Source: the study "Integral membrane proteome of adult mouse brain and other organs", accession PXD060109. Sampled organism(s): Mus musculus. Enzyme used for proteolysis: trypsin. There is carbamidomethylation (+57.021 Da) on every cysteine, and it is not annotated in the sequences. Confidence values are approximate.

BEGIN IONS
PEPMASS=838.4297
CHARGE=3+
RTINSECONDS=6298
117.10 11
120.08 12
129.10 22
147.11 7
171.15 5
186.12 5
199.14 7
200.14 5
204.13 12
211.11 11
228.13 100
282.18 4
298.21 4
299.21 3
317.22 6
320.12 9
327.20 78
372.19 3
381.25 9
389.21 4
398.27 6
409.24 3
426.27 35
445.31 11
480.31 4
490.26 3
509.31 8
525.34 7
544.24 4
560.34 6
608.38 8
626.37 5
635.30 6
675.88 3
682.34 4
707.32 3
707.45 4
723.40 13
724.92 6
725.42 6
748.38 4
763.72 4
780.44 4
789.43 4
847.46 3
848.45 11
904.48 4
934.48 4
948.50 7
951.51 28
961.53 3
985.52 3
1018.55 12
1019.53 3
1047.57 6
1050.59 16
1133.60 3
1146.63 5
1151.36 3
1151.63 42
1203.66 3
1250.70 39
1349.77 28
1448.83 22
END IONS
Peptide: [Gln->pyro-Glu]-QIFGDYKTTICGKGLSATVTGGQK
Estimated probability: 90%
Modifications: cyclisation to pyroglutamate on the N-terminus
Calculated monoisotopic mass: 2512.2632 Da
Mass error: +1.6 ppm
Share of listed intensity explained: 16%
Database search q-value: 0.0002
Species: Mus musculus
Neutral mass: 2512.267 Da
Residues the ladder does not order: Q1-I2, G4-D5, K7-T8, T9-I10, S16-V19, G21-Q23
Explained peaks: 120.08 [imm. F], 129.10 [y1-18], 147.11 [y1], 372.19 [b3], 389.21 [y4], 490.26 [y5], 544.24 [b5], 682.34 [y14(2+)], 707.32 [b6], 748.38 [b13(2+)], 763.72 [y22(3+)], 789.43 [y16(2+)], 848.45 [y9], 961.53 [y10], 985.52 [y19(2+)], 1018.55 [y11], 1146.63 [y12], 1203.66 [y13]
Another precursor seems to contribute: VQVVVTVLDYDKIGK (2+, m/z 838.49): 204.13 [y2], 228.13 [b2], 317.22 [y3], 327.20 [b3], 426.27 [b4], 445.31 [y4], 525.34 [b5], 560.34 [y5], 723.40 [y6], 951.51 [y8], 1050.59 [y9], 1151.63 [y10], 1250.70 [y11], 1349.77 [y12], 1448.83 [y13]